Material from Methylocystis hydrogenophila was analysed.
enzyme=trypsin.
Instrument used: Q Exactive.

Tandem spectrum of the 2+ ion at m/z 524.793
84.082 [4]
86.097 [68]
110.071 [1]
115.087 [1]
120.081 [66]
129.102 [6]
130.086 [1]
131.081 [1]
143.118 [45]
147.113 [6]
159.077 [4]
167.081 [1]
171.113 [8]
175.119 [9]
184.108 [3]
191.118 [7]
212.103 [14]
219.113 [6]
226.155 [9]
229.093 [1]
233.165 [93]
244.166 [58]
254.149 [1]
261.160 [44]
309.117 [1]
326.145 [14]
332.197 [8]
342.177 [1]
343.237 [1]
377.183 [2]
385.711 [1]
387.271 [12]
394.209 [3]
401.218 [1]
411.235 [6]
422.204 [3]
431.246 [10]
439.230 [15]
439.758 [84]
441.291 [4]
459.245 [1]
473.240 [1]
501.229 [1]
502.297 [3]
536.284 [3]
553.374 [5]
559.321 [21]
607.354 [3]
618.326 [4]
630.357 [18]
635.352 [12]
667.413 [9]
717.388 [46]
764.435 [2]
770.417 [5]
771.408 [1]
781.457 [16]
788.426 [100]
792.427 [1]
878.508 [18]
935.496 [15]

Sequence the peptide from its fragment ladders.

The uncharged mass of the precursor at m/z 524.793 (2+) is 1047.571 Da.

The y series goes from the C-terminus, and its starting value is water plus a proton (19.018):
y1 175.119: +156.101 = R
y3 387.271: +212.152 = a gap that may be L/I + V (this step gives no order)
y4 502.297: +115.026 = D
y5 559.321: +57.024 = G
y6 630.357: +71.036 = A
y7 717.388: +87.031 = S
y8 788.426: +71.038 = A
y9 935.496: +147.070 = F
The whole peptide (MH+) lies 113.08 above the last y ion, matching L/I

Take a proton (1.007) as the start and read the b series from the N-terminus:
b2 261.160: +260.153 = a gap that may be F + L/I (this step gives no order)
b3 332.197: +71.037 = A

Result: LFASAGD<gap 212.152>R, incomplete where a mass is shown. Each L may be isoleucine.

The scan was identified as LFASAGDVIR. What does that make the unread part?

212.152 = VI (calculated 212.152)
Whole peptide: calculated 1047.571 Da, measured 1047.571.

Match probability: 0.99
Peaks accounted for: 86.097 = imm. L/I, 120.081 = imm. F, 131.081 = internal-AS-CO, 159.077 = internal-AS, 175.119 = y1, 191.118 = internal-FA-CO, 219.113 = internal-FA, 233.165 = a2, 261.160 = b2, 332.197 = b3, 377.183 = internal-FASA, 385.711 = y8-H2O²⁺, 387.271 = y3, 401.218 = b4-H2O, 459.245 = y9-H2O²⁺, 502.297 = y4, 559.321 = y5, 630.357 = y6, 717.388 = y7, 770.417 = y8-H2O, 788.426 = y8, 935.496 = y9